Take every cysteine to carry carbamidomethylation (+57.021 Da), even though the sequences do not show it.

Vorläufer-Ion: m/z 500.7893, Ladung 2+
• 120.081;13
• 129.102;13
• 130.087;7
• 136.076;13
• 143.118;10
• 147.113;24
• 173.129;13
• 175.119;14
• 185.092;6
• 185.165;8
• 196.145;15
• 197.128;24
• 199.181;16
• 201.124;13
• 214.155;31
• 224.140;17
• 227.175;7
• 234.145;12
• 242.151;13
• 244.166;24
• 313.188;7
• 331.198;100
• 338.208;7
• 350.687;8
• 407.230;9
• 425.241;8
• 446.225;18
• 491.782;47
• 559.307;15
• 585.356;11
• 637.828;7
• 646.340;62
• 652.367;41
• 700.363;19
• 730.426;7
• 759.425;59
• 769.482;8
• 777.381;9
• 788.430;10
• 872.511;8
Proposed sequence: QLLSLDPSK
Conf.: 99%
Could also be: n/a
Mods: none; Error: +4.0 ppm; Cleavages seen: 8 of 8; Precursor neutral mass: 999.564 Da; Residues whose order the peaks leave open: none
Matched peaks:
147.113 → y1
234.145 → y2
331.198 → y3
446.225 → y4
559.307 → y5
646.340 → y6
759.425 → y7
872.511 → y8
242.151 → b2
129.102 → y1-H2O
130.087 → y1-NH3
313.188 → y3-H2O
224.140 → b2-H2O
338.208 → b3-NH3
425.241 → b4-NH3
652.367 → b6-H2O
214.155 → a2
491.782 → parent-H2O^2+
173.129 → int(LS-CO)
185.092 → int(PS)
199.181 → int(LL-CO)
201.124 → int(LS)
227.175 → int(LL)

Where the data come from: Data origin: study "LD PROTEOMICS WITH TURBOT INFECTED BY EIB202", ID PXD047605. The sample derives from Scophthalmus maximus. Sample conditions: material: liver lipid droplets; time: 48 hours post-injection; treatment: PBS injection (control). Proteolysis: trypsin. Spectra from Q Exactive HF, fragmentation method HCD.